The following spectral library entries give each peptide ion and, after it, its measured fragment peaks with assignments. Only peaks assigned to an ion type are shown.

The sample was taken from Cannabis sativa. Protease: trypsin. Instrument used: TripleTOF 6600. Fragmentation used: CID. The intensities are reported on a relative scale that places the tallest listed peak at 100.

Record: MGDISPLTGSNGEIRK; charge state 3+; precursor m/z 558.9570
104.05(90) [M immonium];
157.10(4) [SP-CO internal];
161.07(5) [a2];
183.15(13) [PL-CO internal];
185.09(6) [SP internal];
189.07(19) [b2];
201.12(12) [IS internal];
211.14(7) [PL internal];
286.14(6) [GDI internal];
298.17(5) [ISP internal];
303.21(3) [y2];
304.10(66) [b3];
312.19(6) [PLT internal];
373.17(11) [GDIS internal];
389.18(20) [a4];
416.30(13) [y3];
417.18(5) [b4];
481.26(10) [y9^2+];
486.20(4) [b5-H2O];
504.21(11) [b5];
537.80(4) [y10^2+];
545.34(4) [y4];
577.33(8) [y11-H2O^2+];
577.82(5) [y11-NH3^2+];
586.32(99) [y11^2+];
601.26(5) [b6];
602.36(10) [y5];
620.82(5) [y12-H2O^2+];
629.84(97) [y12^2+];
686.38(16) [y13^2+];
716.40(14) [y6];
743.89(19) [y14^2+];
763.39(3) [y15-H2O^2+];
772.40(100) [y15^2+];
803.44(11) [y7];
815.39(4) [b8];
860.45(64) [y8];
944.47(3) [y9-NH3];
961.51(87) [y9];
1074.58(13) [y10];
1171.63(48) [y11];
1258.66(6) [y12]
Confidence in the match: near certain

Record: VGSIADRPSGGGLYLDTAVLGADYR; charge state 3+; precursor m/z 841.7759
136.08(71) [Y immonium];
157.10(14) [b2];
175.12(21) [y1];
244.13(14) [b3];
338.19(100) [y2];
581.27(43) [y5];
694.35(93) [y6];
793.42(43) [y7];
864.43(43) [y17^2+];
965.49(29) [y9];
1054.55(29) [b12];
1080.54(36) [y10];
1193.61(21) [y11];
1330.65(29) [b14]
Confidence in the match: near certain

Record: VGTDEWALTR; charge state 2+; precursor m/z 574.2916
112.09(17) [R-NH3 immonium];
129.10(29) [a2];
157.10(12) [b2];
158.09(8) [y1-NH3];
175.12(25) [y1];
258.14(12) [b3];
276.16(12) [y2];
389.25(21) [y3];
460.29(71) [y4];
515.74(17) [y9-H2O^2+];
565.28(21) [precursor-H2O^2+];
646.36(33) [y5];
775.40(54) [y6];
890.43(38) [y7];
991.50(12) [y8];
1048.51(100) [y9]
Confidence in the match: near certain